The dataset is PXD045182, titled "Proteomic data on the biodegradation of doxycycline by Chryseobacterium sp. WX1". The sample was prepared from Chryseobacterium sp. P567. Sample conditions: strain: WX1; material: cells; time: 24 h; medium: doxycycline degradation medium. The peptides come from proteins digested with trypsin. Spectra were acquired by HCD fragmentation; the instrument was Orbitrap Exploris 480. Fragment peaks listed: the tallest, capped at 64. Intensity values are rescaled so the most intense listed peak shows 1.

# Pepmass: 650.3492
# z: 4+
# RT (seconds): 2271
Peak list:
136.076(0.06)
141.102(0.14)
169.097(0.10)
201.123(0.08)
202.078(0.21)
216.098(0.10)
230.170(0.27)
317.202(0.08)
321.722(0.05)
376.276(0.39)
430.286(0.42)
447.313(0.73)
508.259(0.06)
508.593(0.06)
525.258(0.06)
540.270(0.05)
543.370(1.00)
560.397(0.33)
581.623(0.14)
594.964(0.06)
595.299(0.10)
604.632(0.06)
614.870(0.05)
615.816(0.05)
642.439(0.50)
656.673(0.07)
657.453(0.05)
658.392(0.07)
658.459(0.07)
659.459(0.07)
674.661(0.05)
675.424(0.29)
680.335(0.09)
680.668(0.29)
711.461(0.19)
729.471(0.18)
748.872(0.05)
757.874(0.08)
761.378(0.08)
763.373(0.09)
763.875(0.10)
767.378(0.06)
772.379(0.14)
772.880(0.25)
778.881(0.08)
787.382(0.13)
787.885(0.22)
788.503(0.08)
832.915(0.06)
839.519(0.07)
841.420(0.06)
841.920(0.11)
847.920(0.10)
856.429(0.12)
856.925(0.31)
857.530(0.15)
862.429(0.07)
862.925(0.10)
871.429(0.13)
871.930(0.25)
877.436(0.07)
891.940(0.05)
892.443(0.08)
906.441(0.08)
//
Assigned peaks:
| m/z | ion |
|---|---|
| 376.28 | y1 |
| 447.31 | y2 |
| 560.40 | y3 |
| 675.42 | y4 |
| 788.50 | y5 |
| 787.38 | y12++ |
| 871.43 | y14++ |
| 317.20 | b1 |
| 430.29 | b2 |
| 543.37 | b3 |
| 642.44 | b4 |
| 729.47 | b5 |
| 857.53 | b6 |
| 658.39 | y4-NH3 |
| 862.43 | y14-H2O++ |
| 862.93 | y14-NH3++ |
| 711.46 | b5-H2O |
| 839.52 | b6-H2O |
| 141.10 | int. PA-CO |
| 169.10 | int. PA |
| 216.10 | int. SQ |
| 136.08 | imm(Y) |
| 230.17 | intact tag |
| 787.89 | y12++ isotope |
| 871.93 | y14++ isotope |
Peptide call: (+229.16)-SILVSQPAPSESSPYLDIAK(+229.16) and a calcium ion in place of two protons (+37.947 Da), position not fixed by the fragments, probability 0.90